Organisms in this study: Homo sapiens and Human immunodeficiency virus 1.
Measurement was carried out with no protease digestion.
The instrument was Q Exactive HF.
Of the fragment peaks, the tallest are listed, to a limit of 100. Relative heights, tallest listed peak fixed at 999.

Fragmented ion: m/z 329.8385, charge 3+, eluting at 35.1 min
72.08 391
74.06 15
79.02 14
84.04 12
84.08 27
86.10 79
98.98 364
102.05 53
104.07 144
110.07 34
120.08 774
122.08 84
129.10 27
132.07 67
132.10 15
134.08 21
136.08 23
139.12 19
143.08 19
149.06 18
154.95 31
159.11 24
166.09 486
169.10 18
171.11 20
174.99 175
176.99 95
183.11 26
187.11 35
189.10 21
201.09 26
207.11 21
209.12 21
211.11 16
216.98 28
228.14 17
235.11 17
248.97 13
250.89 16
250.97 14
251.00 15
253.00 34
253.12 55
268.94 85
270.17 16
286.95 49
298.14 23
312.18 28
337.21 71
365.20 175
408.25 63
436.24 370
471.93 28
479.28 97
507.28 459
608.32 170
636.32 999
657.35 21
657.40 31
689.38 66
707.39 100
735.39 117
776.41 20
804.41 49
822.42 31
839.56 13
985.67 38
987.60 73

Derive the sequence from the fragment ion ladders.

Converting the precursor at m/z 329.8385 (3+) to neutral mass gives 986.494 Da.

With a proton (1.007) as the starting point, the b ladder from the N-terminus reads:
b2 228.14: +227.13 = maybe A + R, or L/I + N, or Q + V; order not shown
b3 365.20: +137.06 = H
b4 436.24: +71.04 = A
b5 507.28: +71.04 = A
b6 636.32: +129.04 = E
b7 735.39: +99.07 = V
b8 822.42: +87.03 = S
Interval from the last b ion to the full peptide (MH+ less H2O): 147.07 = F

From these steps alone: [gap 227.13]HAAEVSF.

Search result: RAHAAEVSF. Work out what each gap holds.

RA weighs 227.138, for the gap of 227.13.
Calculated mass 986.493 Da; observed 986.494 Da.

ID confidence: 99%
What each peak is: 72.08 imm. V, 84.04 imm. E-H2O, 102.05 imm. E, 110.07 imm. H, 120.08 imm. F, 143.08 int(AA), 159.11 int(VS-CO), 166.09 y1, 169.10 int(VS-H2O), 187.11 int(VS), 201.09 int(AE), 228.14 b2, 235.11 y2-H2O, 253.12 y2, 337.21 a3, 365.20 b3, 408.25 a4, 436.24 b4, 479.28 a5, 507.28 b5, 608.32 a6, 636.32 b6, 707.39 a7, 735.39 b7, 804.41 b8-H2O, 822.42 b8